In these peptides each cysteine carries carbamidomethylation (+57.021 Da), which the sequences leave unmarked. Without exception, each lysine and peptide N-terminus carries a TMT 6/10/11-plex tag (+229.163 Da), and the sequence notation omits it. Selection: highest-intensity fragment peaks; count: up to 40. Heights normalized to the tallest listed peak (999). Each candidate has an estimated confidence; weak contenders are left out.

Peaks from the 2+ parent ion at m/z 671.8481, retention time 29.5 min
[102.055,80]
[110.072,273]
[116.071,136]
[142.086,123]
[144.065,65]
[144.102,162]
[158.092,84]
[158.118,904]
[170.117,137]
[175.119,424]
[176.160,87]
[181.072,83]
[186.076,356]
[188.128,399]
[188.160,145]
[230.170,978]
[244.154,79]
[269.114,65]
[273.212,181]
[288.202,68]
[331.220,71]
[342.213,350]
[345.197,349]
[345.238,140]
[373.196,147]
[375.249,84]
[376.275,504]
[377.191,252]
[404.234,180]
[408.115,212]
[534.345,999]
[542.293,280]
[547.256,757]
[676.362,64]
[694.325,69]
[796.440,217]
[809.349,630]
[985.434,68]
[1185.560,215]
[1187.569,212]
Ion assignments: y1 +K at 376.28 | y3 +GT at 534.35 | y5 +FN(deam) at 796.44 | b1 +D at 345.20 | b3 +SD at 547.26 | b4 +F at 694.33 | b5 +N(deam) at 809.35 | a2 at 404.23 | cleaved tag at 230.17
Proposed sequence: DSDFN(deam)GTK
Confidence: 98%
Modified residues: deamidation on N5
Molecular formula: C52[13C]8H93N11[15N]2O21
Error: -0.1 ppm
Cleavages seen: 5 of 7
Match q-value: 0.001
Source protein: Myosin-11 (Myh11, O08638)
Protein's organism: Mus musculus
Order taken from the database: S2-D3, G6-T7

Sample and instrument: The sample analysed here came from Mus musculus. Sample details: strain: C57BL/6 background; material: tibialis anterior muscle; health: mixed: healthy and Duchenne muscular dystrophy models; time: 16 weeks of age; multiplexed genotypes: wild type, mdx, mdx52 (3 mice each); fraction: IEF fraction 08. The peptides come from proteins digested with trypsin. Peptides were fragmented with HCD and the spectra were recorded on Q Exactive.